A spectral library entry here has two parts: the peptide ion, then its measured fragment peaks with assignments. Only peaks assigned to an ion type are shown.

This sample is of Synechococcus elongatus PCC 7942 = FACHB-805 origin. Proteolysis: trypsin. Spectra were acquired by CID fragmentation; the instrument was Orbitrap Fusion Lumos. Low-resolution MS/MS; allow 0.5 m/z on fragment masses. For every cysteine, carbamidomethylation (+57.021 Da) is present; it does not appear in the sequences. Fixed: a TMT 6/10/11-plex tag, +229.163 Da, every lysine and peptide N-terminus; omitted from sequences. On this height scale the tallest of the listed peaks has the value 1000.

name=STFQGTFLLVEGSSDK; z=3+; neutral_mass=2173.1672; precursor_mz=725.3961
Peak m/z	norm. int.	label
376.31	443	y1
491.39	456	y2
492.30	129	y2 isotope
556.48	372	b8^2+
578.37	322	y3
613.03	846	b9^2+
662.58	1000	y10^2+ or b10^2+
665.45	239	y4
666.43	104	y4 isotope
755.69	467	b12^2+
790.10	171	b13-H2O^2+
799.23	427	b13^2+
833.67	691	b14-H2O^2+
851.56	172	b6 or y6
900.15	93	b15^2+
1111.62	112	b8
1224.78	153	b9
Assignment confidence: confident